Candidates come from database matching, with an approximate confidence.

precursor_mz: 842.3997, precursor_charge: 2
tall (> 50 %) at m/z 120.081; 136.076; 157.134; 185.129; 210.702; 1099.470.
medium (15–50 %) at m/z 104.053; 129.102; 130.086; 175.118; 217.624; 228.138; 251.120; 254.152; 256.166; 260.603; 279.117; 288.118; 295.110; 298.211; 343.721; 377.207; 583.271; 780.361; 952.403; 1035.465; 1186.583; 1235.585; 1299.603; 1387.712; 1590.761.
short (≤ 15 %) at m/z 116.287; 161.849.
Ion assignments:
175.118,y1 +R
780.361,y6
952.403,y8 +GD
1099.470,y9 +F
1299.603,y11 +SI
185.129,b2 +AL
256.166,b3 +A
157.134,a2
288.118,int. AES
104.053,M immonium
120.081,F immonium
Peptide: ALAESIFGDEESM(+15.99)IR (high)
Mods: oxidation on M13; Chemical formula: C71H114N18O27S; Calculated mass: 1682.7822 Da; Precursor error: +1.6 ppm; Bond coverage: 7 of 14; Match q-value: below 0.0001; Protein: Negative regulator of genetic competence ClpC/MecB (clpC, P37571); Position in protein: 557-571; Organism: Bacillus subtilis; Neutral mass: 1682.785 Da; Stretches of unproven order: A1-L2, S5-I6, G8-D9, E10-I14

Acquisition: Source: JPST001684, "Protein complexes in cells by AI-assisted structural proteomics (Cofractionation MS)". The origin of the sample is Bacillus subtilis subsp. subtilis str. 168. Conditions of this sample: strain: 168. Protein cleavage by trypsin. Run on Q Exactive.